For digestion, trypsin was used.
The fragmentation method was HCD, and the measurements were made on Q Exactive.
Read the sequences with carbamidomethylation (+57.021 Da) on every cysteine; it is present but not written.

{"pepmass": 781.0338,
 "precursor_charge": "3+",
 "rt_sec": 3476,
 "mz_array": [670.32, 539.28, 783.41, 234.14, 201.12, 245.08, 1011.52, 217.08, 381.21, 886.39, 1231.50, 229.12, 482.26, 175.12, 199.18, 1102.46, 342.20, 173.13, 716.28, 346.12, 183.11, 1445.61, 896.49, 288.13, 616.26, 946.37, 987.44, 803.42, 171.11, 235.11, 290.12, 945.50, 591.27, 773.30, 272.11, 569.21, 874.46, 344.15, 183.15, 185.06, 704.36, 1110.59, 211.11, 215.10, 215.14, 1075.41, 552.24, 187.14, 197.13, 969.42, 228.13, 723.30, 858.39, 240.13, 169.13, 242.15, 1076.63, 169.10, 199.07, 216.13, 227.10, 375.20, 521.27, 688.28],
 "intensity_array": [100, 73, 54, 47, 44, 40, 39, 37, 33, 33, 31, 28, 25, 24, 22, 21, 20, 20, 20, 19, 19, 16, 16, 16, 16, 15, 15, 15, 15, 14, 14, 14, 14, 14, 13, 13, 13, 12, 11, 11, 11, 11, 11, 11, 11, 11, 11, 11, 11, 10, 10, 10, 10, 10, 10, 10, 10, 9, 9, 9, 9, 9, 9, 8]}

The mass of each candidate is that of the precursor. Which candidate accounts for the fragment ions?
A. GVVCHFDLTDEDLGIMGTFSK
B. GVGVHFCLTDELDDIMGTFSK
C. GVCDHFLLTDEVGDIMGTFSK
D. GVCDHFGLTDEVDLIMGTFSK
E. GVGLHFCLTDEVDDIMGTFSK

Option D, GVCDHFGLTDEVDLIMGTFSK. Matched b and y ions stand at 6 for A, 6 for B, 8 for C, 19 for D and 6 for E.

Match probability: 0.99
Fragment matches: 171.11 is internal GL, 187.14 is internal LT-CO, 197.13 is internal LT-H2O, 199.07 is internal TD-H2O, 201.12 is internal EV-CO, 211.11 is internal EV-H2O, 215.10 is internal VD, 215.14 is internal LT, 216.13 is y2-H2O, 217.08 is internal TD, 229.12 is internal EV, 234.14 is y2, 235.11 is internal FS, 245.08 is internal DE, 272.11 is internal MGT-H2O, 290.12 is internal MGT, 342.20 is internal DLI, 344.15 is internal DEV, 346.12 is internal TDE, 381.21 is y3, 482.26 is y4, 521.27 is y5-H2O, 539.28 is y5, 569.21 is b5, 616.26 is b11(2+), 670.32 is y6, 688.28 is a6, 716.28 is b6, 723.30 is b13(2+), 773.30 is b7, 783.41 is y7, 858.39 is a8, 886.39 is b8, 896.49 is y8, 969.42 is b9-H2O, 987.44 is b9, 1011.52 is y9, 1102.46 is b10, 1110.59 is y10, 1231.50 is b11, 1445.61 is b13